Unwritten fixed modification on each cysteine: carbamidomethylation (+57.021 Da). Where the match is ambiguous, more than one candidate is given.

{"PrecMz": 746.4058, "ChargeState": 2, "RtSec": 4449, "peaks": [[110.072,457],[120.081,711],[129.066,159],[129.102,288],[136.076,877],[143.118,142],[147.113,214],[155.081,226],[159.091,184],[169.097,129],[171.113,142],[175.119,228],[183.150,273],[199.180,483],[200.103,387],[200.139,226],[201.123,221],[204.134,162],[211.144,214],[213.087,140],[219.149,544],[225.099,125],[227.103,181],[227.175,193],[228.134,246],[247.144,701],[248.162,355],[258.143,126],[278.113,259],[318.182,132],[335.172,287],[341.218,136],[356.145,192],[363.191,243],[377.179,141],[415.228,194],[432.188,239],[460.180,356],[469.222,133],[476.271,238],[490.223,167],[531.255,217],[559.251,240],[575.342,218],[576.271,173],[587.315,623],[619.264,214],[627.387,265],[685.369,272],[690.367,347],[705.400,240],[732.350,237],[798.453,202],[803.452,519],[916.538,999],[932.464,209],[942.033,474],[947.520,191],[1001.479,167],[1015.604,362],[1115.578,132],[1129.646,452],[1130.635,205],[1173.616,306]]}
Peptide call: AGAYNVLLDVLDTK
Conf.: 0.99
PTMs: none | Chemical formula: C67H110N16O22 | Mass error: -0.7 ppm | Intensity explained: 33% | Order taken from the database: A1-G2, Y4-N5
What each peak is: 147.113 [y1 +K]; 248.162 [y2 +T]; 363.191 [y3 +D]; 476.271 [y4 +L]; 575.342 [y5 +V]; 690.367 [y6 +D]; 803.452 [y7 +L]; 916.538 [y8 +L]; 1015.604 [y9 +V]; 129.066 [b2 +AG]; 200.103 [b3 +A]; 576.271 [b6 +YNV]; 129.102 [y1-H2O]; 460.180 [b5-NH3]; 559.251 [b6-NH3]; 136.076 [Y immonium]

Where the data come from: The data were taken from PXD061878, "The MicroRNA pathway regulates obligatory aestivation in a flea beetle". The sample was sourced from Psylliodes chrysocephalus. The sample: material: whole body, adult females (pool of 4). Digestion of the proteins employed trypsin. The fragmentation method was HCD, and the measurements were made on Q Exactive.